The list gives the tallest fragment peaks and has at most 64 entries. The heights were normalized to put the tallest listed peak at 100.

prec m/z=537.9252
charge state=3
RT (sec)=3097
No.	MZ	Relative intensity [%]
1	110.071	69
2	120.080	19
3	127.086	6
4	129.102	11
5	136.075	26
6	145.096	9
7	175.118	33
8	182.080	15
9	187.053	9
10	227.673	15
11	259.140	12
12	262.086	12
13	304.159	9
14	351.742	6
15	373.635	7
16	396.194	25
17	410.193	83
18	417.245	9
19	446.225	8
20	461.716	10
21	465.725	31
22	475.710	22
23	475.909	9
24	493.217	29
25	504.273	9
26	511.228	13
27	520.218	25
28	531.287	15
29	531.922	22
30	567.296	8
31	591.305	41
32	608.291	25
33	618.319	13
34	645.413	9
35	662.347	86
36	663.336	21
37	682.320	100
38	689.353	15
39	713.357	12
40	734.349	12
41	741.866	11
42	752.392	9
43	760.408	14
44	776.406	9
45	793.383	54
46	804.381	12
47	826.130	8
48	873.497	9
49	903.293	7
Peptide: no peptide assigned
Observed mass: 1610.754 Da

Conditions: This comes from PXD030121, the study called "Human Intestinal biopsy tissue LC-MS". Material from Homo sapiens was analysed. Proteomic analysis of colon biopsy tissue from ulcerative colitis patients, comparing responders and non-responders to infliximab, and severe versus mild disease without infliximab history. The aim is to identify candidate drug targets and predictors of non-response to infliximab. The protein sample was treated with trypsin for digestion. The instrument in this experiment was Orbitrap Exploris 480; ions were fragmented by HCD.